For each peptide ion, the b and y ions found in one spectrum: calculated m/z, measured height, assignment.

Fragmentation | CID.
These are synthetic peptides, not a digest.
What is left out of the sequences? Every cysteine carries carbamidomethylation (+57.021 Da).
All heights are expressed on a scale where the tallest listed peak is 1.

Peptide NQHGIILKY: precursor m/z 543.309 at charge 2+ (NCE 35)
(182.081,0.076) [y1]
(219.098,0.001) [b4++]
(243.109,0.108) [b2]
(310.176,0.267) [y2]
(325.218,0.003) [y5++]
(380.168,0.081) [b3]
(388.724,0.010) [b7++]
(422.258,0.380) [y7++]
(423.260,0.159) [y3]
(437.189,0.069) [b4]
(452.772,0.302) [b8++]
(486.287,0.033) [y8++]
(536.344,0.126) [y4]
(550.273,0.126) [b5]
(649.428,0.040) [y5]
(663.357,0.417) [b6]
(706.450,0.231) [y6]
(776.441,1.000) [b7]
(843.509,0.414) [y7]
(904.536,0.107) [b8]
(971.567,0.002) [y8]

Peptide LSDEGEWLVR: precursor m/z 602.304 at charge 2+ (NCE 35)
(175.119,0.091) [y1]
(201.123,0.115) [b2]
(274.187,0.310) [y2]
(316.150,0.099) [b3]
(351.700,0.002) [y5++]
(380.211,0.001) [y6++]
(387.271,0.357) [y3]
(444.732,0.005) [y7++]
(445.193,0.251) [b4]
(502.214,0.179) [b5]
(502.246,0.179) [y8++]
(545.762,0.136) [y9++]
(573.351,0.636) [y4]
(631.257,0.169) [b6]
(702.393,0.216) [y5]
(759.415,1.000) [y6]
(817.336,0.167) [b7]
(888.457,0.311) [y7]
(930.420,0.242) [b8]
(1003.484,0.862) [y8]
(1029.489,0.315) [b9]
(1090.516,0.271) [y9]

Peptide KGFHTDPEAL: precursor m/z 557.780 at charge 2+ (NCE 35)
(186.124,0.006) [b2]
(203.139,0.035) [y2]
(286.153,0.001) [b5++]
(332.182,0.003) [y3]
(333.192,0.006) [b3]
(343.666,0.004) [b6++]
(392.193,0.008) [b7++]
(429.234,0.219) [y4]
(456.714,0.202) [b8++]
(470.251,0.082) [b4]
(492.233,1.000) [b9++]
(544.261,0.025) [y5]
(571.299,0.031) [b5]
(645.309,0.024) [y6]
(686.326,0.348) [b6]
(782.368,0.016) [y7]
(783.378,0.015) [b7]
(912.421,0.155) [b8]
(929.436,0.003) [y8]
(983.458,0.064) [b9]
(986.458,0.026) [y9]

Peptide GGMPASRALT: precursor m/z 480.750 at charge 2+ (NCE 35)
(233.150,0.010) [y2]
(246.091,0.034) [b3]
(274.164,0.001) [y5++]
(304.187,0.005) [y3]
(329.160,0.001) [b7++]
(343.143,0.011) [b4]
(358.208,1.000) [y7++]
(414.181,0.048) [b5]
(421.221,0.232) [b9++]
(423.729,0.097) [y8++]
(452.239,0.010) [y9++]
(460.288,0.017) [y4]
(501.213,0.009) [b6]
(547.320,0.059) [y5]
(618.357,0.028) [y6]
(657.314,0.033) [b7]
(715.410,0.253) [y7]
(728.351,0.026) [b8]
(841.435,0.165) [b9]
(846.450,0.002) [y8]
(903.472,0.001) [y9]

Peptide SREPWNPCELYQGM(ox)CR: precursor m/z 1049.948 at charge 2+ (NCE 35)
(335.150,0.037) [y2]
(373.183,0.357) [b3]
(470.236,0.035) [b4]
(482.185,0.045) [y3]
(514.224,0.022) [b8++]
(536.731,0.011) [y8++]
(539.206,0.096) [y4]
(616.746,0.011) [y9++]
(635.288,0.053) [b10++]
(656.315,0.271) [b5]
(665.273,0.055) [y10++]
(667.265,0.047) [y5]
(722.294,0.045) [y11++]
(770.358,1.000) [b6]
(780.849,0.082) [b12++]
(809.359,0.055) [b13++]
(815.334,0.023) [y12++]
(830.328,0.122) [y6]
(863.860,0.197) [y13++]
(867.411,0.082) [b7]
(928.382,0.089) [y14++]
(943.412,0.650) [y7]
(1006.432,0.338) [y15++]
(1027.441,0.461) [b8]
(1072.455,0.051) [y8]
(1156.484,0.888) [b9]
(1232.486,0.067) [y9]
(1269.568,0.369) [b10]
(1329.538,0.753) [y10]
(1432.631,0.279) [b11]
(1443.581,0.256) [y11]
(1560.690,0.358) [b12]
(1617.711,0.055) [b13]
(1629.661,0.009) [y12]
(1726.714,0.458) [y13]
(1764.747,0.058) [b14]
(1855.756,0.126) [y14]
(1924.777,0.059) [b15]

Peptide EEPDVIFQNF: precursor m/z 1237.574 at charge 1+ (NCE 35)
(356.145,0.003) [b3]
(408.188,0.024) [y3]
(471.172,0.011) [b4]
(555.256,0.203) [y4]
(570.241,0.050) [b5]
(668.340,0.136) [y5]
(683.325,0.270) [b6]
(767.409,0.035) [y6]
(830.393,0.255) [b7]
(882.436,0.004) [y7]
(958.452,0.384) [b8]
(979.488,1.000) [y8]
(1072.495,0.276) [b9]
(1108.531,0.004) [y9]

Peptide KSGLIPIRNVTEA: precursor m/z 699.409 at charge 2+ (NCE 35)
(216.134,0.006) [b2]
(219.098,0.001) [y2]
(273.156,0.003) [b3]
(298.692,0.001) [b6++]
(320.145,0.009) [y3]
(345.182,0.001) [y6++]
(355.234,0.001) [b7++]
(386.240,0.033) [b4]
(419.214,0.001) [y4]
(433.285,0.001) [b8++]
(450.251,0.004) [y8++]
(490.306,0.007) [b9++]
(499.324,0.232) [b5]
(506.793,0.003) [y9++]
(539.840,0.056) [b10++]
(563.335,0.002) [y10++]
(590.364,0.087) [b11++]
(591.846,0.002) [y11++]
(596.377,0.007) [b6]
(635.362,0.007) [y12++]
(654.885,0.234) [b12++]
(689.358,0.029) [y6]
(709.461,0.011) [b7]
(802.442,0.015) [y7]
(865.562,0.014) [b8]
(899.495,1.000) [y8]
(979.605,0.008) [b9]
(1012.579,0.129) [y9]
(1078.673,0.033) [b10]
(1125.663,0.013) [y10]
(1179.721,0.010) [b11]
(1182.684,0.070) [y11]
(1269.716,0.137) [y12]

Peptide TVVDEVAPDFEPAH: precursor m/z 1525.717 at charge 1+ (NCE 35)
(453.209,0.003) [y4]
(544.261,0.006) [b5]
(600.278,0.205) [y5]
(643.330,0.035) [b6]
(714.367,0.064) [b7]
(715.305,0.042) [y6]
(811.420,0.029) [b8]
(812.357,1.000) [y7]
(883.394,0.397) [y8]
(926.447,0.007) [b9]
(982.463,0.127) [y9]
(1073.515,0.057) [b10]
(1111.505,0.378) [y10]
(1202.558,0.171) [b11]
(1226.532,0.077) [y11]
(1299.610,0.010) [b12]
(1325.601,0.082) [y12]
(1370.647,0.052) [b13]
(1424.669,0.022) [y13]

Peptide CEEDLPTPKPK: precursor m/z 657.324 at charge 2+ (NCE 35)
(244.166,0.237) [y2]
(290.081,0.229) [b2]
(334.211,0.012) [y6++]
(372.261,0.040) [y3]
(390.753,0.039) [y7++]
(419.123,0.235) [b3]
(448.266,0.016) [y8++]
(469.313,0.453) [y4]
(512.787,0.030) [y9++]
(534.150,0.584) [b4]
(535.745,0.027) [b9++]
(570.361,0.129) [y5]
(577.309,0.039) [y10++]
(584.271,0.081) [b10++]
(647.234,0.658) [b5]
(667.414,1.000) [y6]
(744.287,0.014) [b6]
(780.498,0.563) [y7]
(845.335,0.120) [b7]
(895.525,0.259) [y8]
(942.387,0.013) [b8]
(1024.567,0.364) [y9]
(1070.482,0.136) [b9]
(1153.610,0.011) [y10]
(1167.535,0.046) [b10]

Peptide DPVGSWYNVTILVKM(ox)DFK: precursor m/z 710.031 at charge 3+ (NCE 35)
(205.108,0.002) [y3++]
(213.087,0.037) [b2]
(294.181,0.304) [y2]
(312.155,0.212) [b3]
(369.177,0.104) [b4]
(392.207,0.026) [y6++]
(409.208,0.014) [y3]
(448.749,0.024) [y7++]
(456.209,0.120) [b5]
(505.291,0.040) [y8++]
(555.815,0.040) [y9++]
(556.244,0.069) [y4]
(605.349,0.040) [y10++]
(642.288,0.141) [b6]
(662.371,0.250) [y11++]
(684.339,0.131) [y5]
(743.902,0.623) [y12++]
(783.407,0.083) [y6]
(805.352,0.072) [b7]
(836.942,0.756) [y13++]
(880.458,0.899) [y14++]
(896.491,0.072) [y7]
(917.956,0.630) [b16++]
(919.394,0.137) [b8]
(958.503,1.000) [y16++]
(1009.575,0.032) [y8]
(1018.463,0.040) [b9]
(1110.623,0.046) [y9]
(1119.510,0.025) [b10]
(1209.691,0.013) [y10]
(1232.595,0.015) [b11]
(1323.734,0.011) [y11]
(1345.679,0.013) [b12]
(1444.747,0.044) [b13]
(1486.797,0.001) [y12]
(1572.842,0.002) [b14]
(1672.877,0.003) [y13]

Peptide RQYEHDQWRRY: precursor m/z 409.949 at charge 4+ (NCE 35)
(143.087,0.004) [b2++]
(182.081,0.063) [y1]
(224.619,0.021) [b3++]
(227.459,0.011) [y4+++]
(247.645,0.012) [y3++]
(270.145,0.009) [y5+++]
(277.124,0.019) [b6+++]
(285.167,0.140) [b2]
(289.140,0.009) [b4++]
(338.182,0.039) [y2]
(340.685,0.030) [y4++]
(354.174,0.350) [y7+++]
(357.670,0.188) [b5++]
(381.837,0.035) [b8+++]
(404.714,0.280) [y5++]
(415.183,0.037) [b6++]
(433.871,0.021) [b9+++]
(448.230,0.295) [b3]
(451.543,0.150) [y9+++]
(462.228,0.353) [y6++]
(479.212,0.037) [b7++]
(485.904,0.124) [b10+++]
(494.229,0.022) [y10+++]
(494.283,0.022) [y3]
(530.757,1.000) [y7++]
(572.252,0.001) [b8++]
(577.273,0.219) [b4]
(595.279,0.105) [y8++]
(650.302,0.004) [b9++]
(676.810,0.042) [y9++]
(680.363,0.002) [y4]
(714.332,0.010) [b5]
(728.353,0.001) [b10++]
(740.839,0.002) [y10++]
(808.421,0.007) [y5]
(829.359,0.003) [b6]
(923.448,0.001) [y6]

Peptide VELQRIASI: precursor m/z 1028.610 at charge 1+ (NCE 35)
(290.171,0.001) [y3]
(342.202,0.017) [b3]
(403.255,0.001) [y4]
(470.261,0.023) [b4]
(559.356,0.033) [y5]
(626.362,0.226) [b5]
(687.415,0.166) [y6]
(739.446,0.064) [b6]
(800.499,1.000) [y7]
(810.483,0.090) [b7]
(897.515,0.152) [b8]
(929.541,0.008) [y8]